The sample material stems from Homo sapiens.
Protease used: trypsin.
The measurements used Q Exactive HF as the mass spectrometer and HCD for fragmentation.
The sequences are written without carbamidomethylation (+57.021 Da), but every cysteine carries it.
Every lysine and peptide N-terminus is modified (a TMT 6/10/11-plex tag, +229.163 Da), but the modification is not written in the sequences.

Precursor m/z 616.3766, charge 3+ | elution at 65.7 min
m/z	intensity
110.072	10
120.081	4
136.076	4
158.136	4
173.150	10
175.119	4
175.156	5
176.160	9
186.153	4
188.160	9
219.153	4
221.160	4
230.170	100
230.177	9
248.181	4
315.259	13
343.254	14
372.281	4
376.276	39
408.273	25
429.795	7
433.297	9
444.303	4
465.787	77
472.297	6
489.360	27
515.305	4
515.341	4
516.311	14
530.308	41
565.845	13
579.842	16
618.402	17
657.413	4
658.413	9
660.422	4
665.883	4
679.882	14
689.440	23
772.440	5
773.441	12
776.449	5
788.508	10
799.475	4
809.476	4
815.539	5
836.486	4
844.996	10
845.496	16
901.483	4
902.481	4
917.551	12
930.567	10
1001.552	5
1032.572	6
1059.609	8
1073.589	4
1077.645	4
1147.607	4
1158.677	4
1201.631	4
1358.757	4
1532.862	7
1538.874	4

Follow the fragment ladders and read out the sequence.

Taking the precursor at m/z 616.3766 with its charge of 3+, we get a neutral mass of 1846.108 Da.

The y series goes from the C-terminus, and its starting value is water plus a proton (19.018):
y1 376.276: +357.258 = K(+229.16)
y2 489.360: +113.084 = L/I
y3 618.402: +129.042 = possibly E
y4 689.440: +71.038 = A
y5 788.508: +99.068 = V
y6 917.551: +129.043 = E
y7 1032.572: +115.021 = D
y8 1147.607: +115.035 = D
From: last y ion; to: whole peptide (MH+); difference: 699.51 = a gap, perhaps K(+229.16) + L/I, after taking off the terminal +229.16

b ions read from the N-terminal end; the starting point is a proton (1.007):
b1 343.254: +342.247 = L/I with the terminal +229.16
b3 815.539: +472.285 = a gap, perhaps D + K(+229.16)
b4 930.567: +115.028 = D
b5 1059.609: +129.042 = E
b6 1158.677: +99.068 = V
b8 1358.757: +200.080 = a gap, perhaps A + E
Interval from the last b ion to the full peptide (MH+ less H2O): 470.35 = a gap, perhaps K(+229.16) + L/I

The complement of y 1147.607 lies 357.26 from b 343.254: K(+229.16)

These singly charged ions give only part of the sequence: LKDDEVA{129.042}LK. Any L could be I.

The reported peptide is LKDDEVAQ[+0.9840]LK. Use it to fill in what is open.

Q[+0.9840] weighs 129.043, for the gap of 129.042.
Total: 1846.102 Da calculated, 1846.108 Da from the precursor.

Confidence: 99%
Fragment matches: 376.276: y_1 | 489.360: y_2 | 618.402: y_3 | 689.440: y_4 | 788.508: y_5 | 917.551: y_6 | 1032.572: y_7 | 1147.607: y_8 | 343.254: b_1 | 815.539: b_3 | 408.273: b_3++ | 930.567: b_4 | 465.787: b_4++ | 1059.609: b_5 | 530.308: b_5++ | 1158.677: b_6 | 579.842: b_6++ | 1358.757: b_8 | 679.882: b_8++ | 315.259: a_1 | 230.170: intact tag